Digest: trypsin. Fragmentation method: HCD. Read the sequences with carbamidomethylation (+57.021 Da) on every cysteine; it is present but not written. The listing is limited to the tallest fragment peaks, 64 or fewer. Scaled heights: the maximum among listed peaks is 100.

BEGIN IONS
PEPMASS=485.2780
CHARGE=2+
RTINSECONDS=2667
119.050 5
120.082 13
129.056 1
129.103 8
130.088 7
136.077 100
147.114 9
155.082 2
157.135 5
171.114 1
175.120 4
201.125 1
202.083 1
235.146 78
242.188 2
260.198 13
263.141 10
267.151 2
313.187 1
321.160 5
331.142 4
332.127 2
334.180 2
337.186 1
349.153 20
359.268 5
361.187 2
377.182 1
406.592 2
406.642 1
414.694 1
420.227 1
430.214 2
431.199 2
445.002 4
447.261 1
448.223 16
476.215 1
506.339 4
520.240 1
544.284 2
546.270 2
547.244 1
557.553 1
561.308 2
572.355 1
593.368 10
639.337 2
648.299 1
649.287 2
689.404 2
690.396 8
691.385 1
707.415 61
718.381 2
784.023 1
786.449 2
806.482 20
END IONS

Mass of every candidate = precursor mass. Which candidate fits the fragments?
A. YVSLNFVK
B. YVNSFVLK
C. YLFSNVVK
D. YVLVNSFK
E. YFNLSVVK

Which one? B, YVNSFVLK.

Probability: 99%
Ions assigned:
- 136.077: Imm-Y
- 235.146: a(2)
- 707.415: y(6)
- 349.153: internal NSF
- 806.482: y(7)
- 448.223: internal VNSF
- 120.082: Imm-F
- 260.198: y(2)
- 263.141: b(2)
- 593.368: y(5)
- 147.114: y(1)
- 129.103: y(1)-18
- 690.396: y(6)-17
- 130.088: y(1)-17
- 359.268: y(3)
- 331.142: internal NSF-18
- 506.339: y(4)
- 334.180: internal SFV
- 242.188: y(2)-18
- 689.404: y(6)-18
- 447.261: internal SFVL
- 202.083: internal NS
- 377.182: b(3)